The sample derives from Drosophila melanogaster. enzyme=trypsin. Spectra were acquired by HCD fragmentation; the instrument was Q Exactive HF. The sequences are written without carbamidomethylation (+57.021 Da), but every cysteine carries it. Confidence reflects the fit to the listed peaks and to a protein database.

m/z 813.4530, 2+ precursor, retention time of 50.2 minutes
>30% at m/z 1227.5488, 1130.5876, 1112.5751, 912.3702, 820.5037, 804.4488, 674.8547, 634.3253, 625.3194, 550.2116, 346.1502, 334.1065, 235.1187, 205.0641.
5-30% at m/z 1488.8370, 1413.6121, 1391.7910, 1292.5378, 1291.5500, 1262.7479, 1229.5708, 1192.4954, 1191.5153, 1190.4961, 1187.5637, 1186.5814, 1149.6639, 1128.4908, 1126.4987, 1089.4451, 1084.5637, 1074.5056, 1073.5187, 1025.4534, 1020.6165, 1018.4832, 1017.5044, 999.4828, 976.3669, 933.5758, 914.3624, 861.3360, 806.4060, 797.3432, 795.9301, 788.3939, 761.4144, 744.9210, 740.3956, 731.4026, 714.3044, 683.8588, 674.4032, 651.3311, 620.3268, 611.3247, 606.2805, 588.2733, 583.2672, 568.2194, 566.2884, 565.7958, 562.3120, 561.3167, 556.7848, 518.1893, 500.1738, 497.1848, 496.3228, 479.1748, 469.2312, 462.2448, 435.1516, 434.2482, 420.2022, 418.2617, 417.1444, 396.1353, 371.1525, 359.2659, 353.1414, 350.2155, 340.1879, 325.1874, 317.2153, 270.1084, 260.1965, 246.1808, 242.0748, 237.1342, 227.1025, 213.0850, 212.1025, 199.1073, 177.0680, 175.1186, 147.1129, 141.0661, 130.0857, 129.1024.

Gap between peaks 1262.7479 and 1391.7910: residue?
They sit 129.0431 apart, and that matches glutamate (E) (residue mass 129.0426).

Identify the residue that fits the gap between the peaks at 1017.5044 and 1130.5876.
The match is leucine or isoleucine (L/I): gap 113.0832, residue mass 113.0841.

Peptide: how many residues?
The peptide has 14 residues.

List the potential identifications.
HPELESIPNLHVIK - 99%

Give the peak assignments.
y1-H2O (129.1024) | y1-NH3 (130.0857) | y1 (147.1129) | int PE-CO (199.1073) | int PN (212.1025) | int PE (227.1025) | b2 (235.1187) | int HV (237.1342) | y2 (260.1965) | int IPN (325.1874) | int PEL (340.1879) | b3-H2O (346.1502) | int LHV (350.2155) | y3 (359.2659) | int PNLH (462.2448) | int PELE (469.2312) | y4 (496.3228) | b10-H2O^2 (556.7848) | int PNLHV (561.3167) | b10^2 (565.7958) | b5-H2O (588.2733) | b5 (606.2805) | b11-H2O^2 (625.3194) | b11^2 (634.3253) | int PNLHVI (674.4032) | b12-H2O^2 (674.8547) | b12^2 (683.8588) | b13-H2O^2 (731.4026) | b13^2 (740.3956) | y13^2 (744.9210) | b7-H2O (788.3939) | precursor-H2O^2 (804.4488) | b7 (806.4060) | y7 (820.5037) | y8 (933.5758) | b9-H2O (999.4828) | b9 (1017.5044) | y9 (1020.6165) | b10-H2O (1112.5751) | b10 (1130.5876) | y10 (1149.6639) | y11 (1262.7479) | y12 (1391.7910) | y13 (1488.8370)
Likely also present: M[Oxidation]GETTIDM[Oxidation]MYGGMR/2 at m/z 812.83, with y1 (175.1186) | b2 (205.0641) | b3 (334.1065) | y4 (420.2022) | b4 (435.1516) | y5 (583.2672) | y6 (714.3044) | y7 (861.3360) | y8 (976.3669) | y9 (1089.4451) | y10 (1190.4961) | y11 (1291.5500)